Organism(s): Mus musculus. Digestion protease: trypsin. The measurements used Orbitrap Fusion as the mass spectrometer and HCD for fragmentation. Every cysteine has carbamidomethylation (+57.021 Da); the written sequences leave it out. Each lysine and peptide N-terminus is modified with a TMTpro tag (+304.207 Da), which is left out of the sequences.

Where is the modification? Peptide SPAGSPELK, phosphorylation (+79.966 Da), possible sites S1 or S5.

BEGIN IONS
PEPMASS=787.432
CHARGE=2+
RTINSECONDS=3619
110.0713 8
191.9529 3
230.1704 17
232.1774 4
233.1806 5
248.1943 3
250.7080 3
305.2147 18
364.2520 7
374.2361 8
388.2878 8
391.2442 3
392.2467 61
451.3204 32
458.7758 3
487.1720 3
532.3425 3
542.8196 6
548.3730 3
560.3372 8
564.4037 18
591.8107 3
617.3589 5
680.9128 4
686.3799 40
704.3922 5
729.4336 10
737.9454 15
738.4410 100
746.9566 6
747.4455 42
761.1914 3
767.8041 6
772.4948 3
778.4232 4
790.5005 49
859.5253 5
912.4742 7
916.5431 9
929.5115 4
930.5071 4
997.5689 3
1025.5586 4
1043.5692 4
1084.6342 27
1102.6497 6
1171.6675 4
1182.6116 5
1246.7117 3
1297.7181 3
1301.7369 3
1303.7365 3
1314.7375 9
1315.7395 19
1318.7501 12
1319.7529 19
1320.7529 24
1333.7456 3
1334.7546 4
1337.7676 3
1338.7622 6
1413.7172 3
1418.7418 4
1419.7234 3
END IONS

SPAGS(+79.97)PELK, modified at S5. Take b1 at 392.2467, b3 at 560.3372 and y8 at 1182.6116: this evidence fits S5 and not S1.

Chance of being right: 99%
Interpreted peaks: 305.21 is tag ion | 364.25 is a1 | 392.25 is b1 | 451.32 is y1 | 458.78 is y6-H3PO4++ | 532.34 is a3 | 542.82 is y8-H3PO4++ | 560.34 is b3 | 564.40 is y2 | 591.81 is y8++ | 617.36 is b4 | 686.38 is b5-H3PO4 | 738.44 is precursor-H3PO4++ | 772.49 is y4-H2O | 778.42 is precursor-H2O++ | 790.50 is y4 | 859.53 is y5-H3PO4 | 912.47 is b7-H3PO4 | 916.54 is y6-H3PO4 | 1025.56 is b8-H3PO4 | 1084.63 is y8-H3PO4 | 1182.61 is y8